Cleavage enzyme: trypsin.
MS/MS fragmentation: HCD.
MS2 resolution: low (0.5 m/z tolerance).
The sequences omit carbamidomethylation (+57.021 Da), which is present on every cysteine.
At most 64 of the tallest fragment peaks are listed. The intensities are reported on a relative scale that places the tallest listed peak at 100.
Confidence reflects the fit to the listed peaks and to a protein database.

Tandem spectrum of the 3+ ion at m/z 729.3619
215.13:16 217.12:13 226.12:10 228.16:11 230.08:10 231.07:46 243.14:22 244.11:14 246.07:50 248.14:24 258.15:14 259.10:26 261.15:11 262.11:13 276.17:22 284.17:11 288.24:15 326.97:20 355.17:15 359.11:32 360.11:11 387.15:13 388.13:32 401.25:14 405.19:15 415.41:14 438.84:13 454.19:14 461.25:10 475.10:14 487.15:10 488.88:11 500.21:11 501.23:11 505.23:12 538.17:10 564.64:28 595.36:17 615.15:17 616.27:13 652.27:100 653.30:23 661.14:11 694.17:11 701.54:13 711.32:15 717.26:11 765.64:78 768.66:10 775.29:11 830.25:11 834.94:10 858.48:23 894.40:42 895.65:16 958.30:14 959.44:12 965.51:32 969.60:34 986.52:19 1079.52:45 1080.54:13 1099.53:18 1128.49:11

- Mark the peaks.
  652.27 y6; 765.64 y7; 1079.52 y10; 894.40 y8; 388.13 b3-NH3; 965.51 y9; 259.10 b2-NH3; 248.14 a2; 653.30 y6 M+1; 276.17 b2; 595.36 y5; 615.15 b5-H2O; 711.32 b12(2+); 288.24 y2; 405.19 b3; 401.25 y3; 258.15 b2-H2O; 958.30 b8-H2O; 387.15 b3-H2O; 1080.54 y10 M+1; 500.21 b4-H2O; 830.25 b7-H2O; 717.26 b6-NH3; 538.17 y4; 834.94 y15(2+)

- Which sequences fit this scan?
  QFELDTNQMNAEIGGHILR [99%]

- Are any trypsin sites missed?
  The peptide contains none.